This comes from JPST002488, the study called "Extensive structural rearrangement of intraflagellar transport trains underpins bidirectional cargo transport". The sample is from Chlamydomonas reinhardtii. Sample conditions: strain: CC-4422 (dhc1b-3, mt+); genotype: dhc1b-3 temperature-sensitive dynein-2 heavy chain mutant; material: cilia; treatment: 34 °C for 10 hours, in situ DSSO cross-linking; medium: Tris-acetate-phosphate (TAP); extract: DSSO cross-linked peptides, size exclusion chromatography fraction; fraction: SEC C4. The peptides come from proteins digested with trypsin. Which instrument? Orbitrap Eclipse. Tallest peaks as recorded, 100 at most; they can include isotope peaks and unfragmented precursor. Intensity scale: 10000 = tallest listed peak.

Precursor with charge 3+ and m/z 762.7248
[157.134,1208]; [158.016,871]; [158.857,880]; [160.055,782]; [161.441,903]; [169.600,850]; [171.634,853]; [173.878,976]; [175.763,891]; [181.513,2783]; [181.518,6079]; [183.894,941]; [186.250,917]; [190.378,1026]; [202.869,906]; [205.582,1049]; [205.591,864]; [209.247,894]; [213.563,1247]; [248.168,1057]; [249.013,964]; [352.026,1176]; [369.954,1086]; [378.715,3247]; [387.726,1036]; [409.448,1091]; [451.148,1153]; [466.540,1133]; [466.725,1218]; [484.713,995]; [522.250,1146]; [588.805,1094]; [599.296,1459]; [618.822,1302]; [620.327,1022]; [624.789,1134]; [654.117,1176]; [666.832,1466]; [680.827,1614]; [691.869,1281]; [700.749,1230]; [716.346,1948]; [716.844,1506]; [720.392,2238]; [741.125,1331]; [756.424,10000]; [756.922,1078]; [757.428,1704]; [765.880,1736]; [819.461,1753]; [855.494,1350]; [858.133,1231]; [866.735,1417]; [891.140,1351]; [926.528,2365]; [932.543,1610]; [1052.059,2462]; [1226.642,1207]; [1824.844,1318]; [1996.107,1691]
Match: LC(+57.02)GFHQAVIGNYAVPILEER
Estimated probability: 60%
Precursor neutral mass: 2285.153 Da
Peak assignments: 756.42 y6; 378.72 y6(2+); 855.49 y7; 926.53 y8; 599.30 b11(2+); 680.83 b12(2+); 716.35 b13(2+); 765.88 b14(2+); 716.84 b13(2+) iso1; 757.43 y6 iso1